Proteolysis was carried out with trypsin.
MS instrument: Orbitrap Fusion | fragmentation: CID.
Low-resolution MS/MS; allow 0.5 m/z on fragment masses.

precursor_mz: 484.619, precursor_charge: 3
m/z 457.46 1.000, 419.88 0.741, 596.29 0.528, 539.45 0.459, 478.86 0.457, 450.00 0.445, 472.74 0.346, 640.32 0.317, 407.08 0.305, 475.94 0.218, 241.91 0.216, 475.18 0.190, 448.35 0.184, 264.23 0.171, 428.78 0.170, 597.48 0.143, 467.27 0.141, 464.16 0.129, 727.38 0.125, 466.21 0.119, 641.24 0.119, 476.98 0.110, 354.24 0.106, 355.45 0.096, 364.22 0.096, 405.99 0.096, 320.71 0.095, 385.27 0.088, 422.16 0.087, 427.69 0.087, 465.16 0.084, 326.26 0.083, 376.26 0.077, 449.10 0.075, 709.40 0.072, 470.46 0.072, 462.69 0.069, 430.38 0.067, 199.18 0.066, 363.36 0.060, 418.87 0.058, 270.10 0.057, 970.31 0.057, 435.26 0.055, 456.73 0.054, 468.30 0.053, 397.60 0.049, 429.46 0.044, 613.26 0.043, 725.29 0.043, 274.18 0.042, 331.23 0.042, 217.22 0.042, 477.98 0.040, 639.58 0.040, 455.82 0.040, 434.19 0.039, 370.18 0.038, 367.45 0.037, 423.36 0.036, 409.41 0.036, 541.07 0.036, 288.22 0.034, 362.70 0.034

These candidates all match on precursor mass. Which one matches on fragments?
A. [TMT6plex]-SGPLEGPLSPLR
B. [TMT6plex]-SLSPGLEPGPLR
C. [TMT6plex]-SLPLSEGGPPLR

Best fit: C
Matched b and y ion counts: 5 for A, 7 for B and 13 for C.

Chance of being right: 0.99
Peaks accounted for: 288.22: y2+; 385.27: y3+; 241.91: y4++; 539.45: y5+; 596.29: y6+; 725.29: y7+; 363.36: y7++; 407.08: y8++; 430.38: b2+; 264.23: b3++; 640.32: b4+; 320.71: b4++; 727.38: b5+; 364.22: b5++; 428.78: b6++; 457.46: b7++; 464.16: y4-H2O+; 354.24: y7-H2O++; 709.40: b5-H2O+; 419.88: b6-H2O++; 448.35: b7-H2O++; 478.86: p-H2O+++; 597.48: y6+ M+1; 641.24: b4+ M+1